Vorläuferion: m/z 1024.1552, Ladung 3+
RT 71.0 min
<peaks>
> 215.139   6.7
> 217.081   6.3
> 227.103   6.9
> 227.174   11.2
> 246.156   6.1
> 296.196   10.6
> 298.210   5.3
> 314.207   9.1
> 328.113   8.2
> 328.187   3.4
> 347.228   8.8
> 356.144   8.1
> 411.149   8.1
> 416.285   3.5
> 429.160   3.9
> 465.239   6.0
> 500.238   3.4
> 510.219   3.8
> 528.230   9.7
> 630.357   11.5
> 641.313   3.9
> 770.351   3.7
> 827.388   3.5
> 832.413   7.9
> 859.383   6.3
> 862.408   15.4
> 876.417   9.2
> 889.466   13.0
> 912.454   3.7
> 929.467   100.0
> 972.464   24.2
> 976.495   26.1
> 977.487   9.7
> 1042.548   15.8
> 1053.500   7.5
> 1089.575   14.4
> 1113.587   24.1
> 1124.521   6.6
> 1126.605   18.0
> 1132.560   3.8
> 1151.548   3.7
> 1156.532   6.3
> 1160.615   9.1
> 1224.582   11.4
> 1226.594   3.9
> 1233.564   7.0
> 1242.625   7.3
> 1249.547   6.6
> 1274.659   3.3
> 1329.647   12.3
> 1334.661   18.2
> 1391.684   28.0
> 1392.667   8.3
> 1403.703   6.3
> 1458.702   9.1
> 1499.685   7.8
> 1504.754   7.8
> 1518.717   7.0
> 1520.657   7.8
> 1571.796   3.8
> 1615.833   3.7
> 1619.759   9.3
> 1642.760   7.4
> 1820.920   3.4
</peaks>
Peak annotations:
246.156 y2 +AR
630.357 y6
832.413 y8 +SD
929.467 y9 +P
465.239 y9^2+
1042.548 y10 +L
1113.587 y11 +A
1242.625 y12 +E
1329.647 y13 +S
1458.702 y14 +E
1571.796 y15 +I
859.383 b9
972.464 b10 +L
1499.685 b15
500.238 y5-17
912.454 y9-17
862.408 b17-18^2+
217.081 internal ES
296.196 internal TVI-18
314.207 internal TVI
328.113 internal PDD
429.160 internal PDDT
528.230 internal PDDTV
641.313 internal PDDTVI
Suggested sequence: GKAEAESDALPDDTVIESEALPSDIAAEAR
Est. probability: 0.90
Formula: C128H208N34O53
Explained intensity: 48%
Precursor neutral mass: 3069.444 Da

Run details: The sample was prepared from Homo sapiens. Sample conditions: clinical group: rheumatoid arthritis; material: CD4+ T cells; treatment: tocilizumab; time: 4 months; method: LC-MS/MS Q Exactive. The spectra were recorded with HCD fragmentation.